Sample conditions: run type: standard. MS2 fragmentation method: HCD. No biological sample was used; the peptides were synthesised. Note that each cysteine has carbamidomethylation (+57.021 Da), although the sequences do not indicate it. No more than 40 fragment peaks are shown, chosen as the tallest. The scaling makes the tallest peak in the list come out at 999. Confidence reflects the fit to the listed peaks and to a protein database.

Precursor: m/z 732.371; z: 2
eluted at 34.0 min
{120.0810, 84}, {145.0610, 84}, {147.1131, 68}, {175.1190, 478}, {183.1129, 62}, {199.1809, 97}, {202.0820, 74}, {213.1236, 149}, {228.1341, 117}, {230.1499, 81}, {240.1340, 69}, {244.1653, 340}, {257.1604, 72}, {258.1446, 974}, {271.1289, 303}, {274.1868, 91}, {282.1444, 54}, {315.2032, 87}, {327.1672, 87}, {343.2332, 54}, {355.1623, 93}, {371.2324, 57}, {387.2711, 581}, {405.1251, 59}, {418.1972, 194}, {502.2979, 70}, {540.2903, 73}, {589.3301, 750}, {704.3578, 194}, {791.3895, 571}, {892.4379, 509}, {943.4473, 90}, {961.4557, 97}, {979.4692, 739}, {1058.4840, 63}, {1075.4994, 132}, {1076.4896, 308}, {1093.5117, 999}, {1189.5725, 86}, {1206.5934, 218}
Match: SGLLNSTSDSDLVR (prob. 0.99)
Molecular formula: C59H102N18O25; Calculated mass: 1462.7264 Da; Share of listed intensity explained: 80%; Bonds covered: 12 of 13; Order not fixed by the main ion series: S1-G2
Peak assignments:
1093.5117 → y10
258.1446 → b3
589.3301 → y5
979.4692 → y9
387.2711 → y3
791.3895 → y7
892.4379 → y8
175.1190 → y1
1076.4896 → y10-NH3
1206.5934 → y11
704.3578 → y6
1075.4994 → y10-H2O
228.1341 → int(LN)
961.4557 → y9-H2O
274.1868 → y2
1189.5725 → y11-NH3
145.0610 → b2
230.1499 → a3
202.0820 → int(NS)
257.1604 → y2-NH3
502.2979 → y4
240.1340 → b3-H2O
405.1251 → int(SDSD)
371.2324 → b4
343.2332 → a4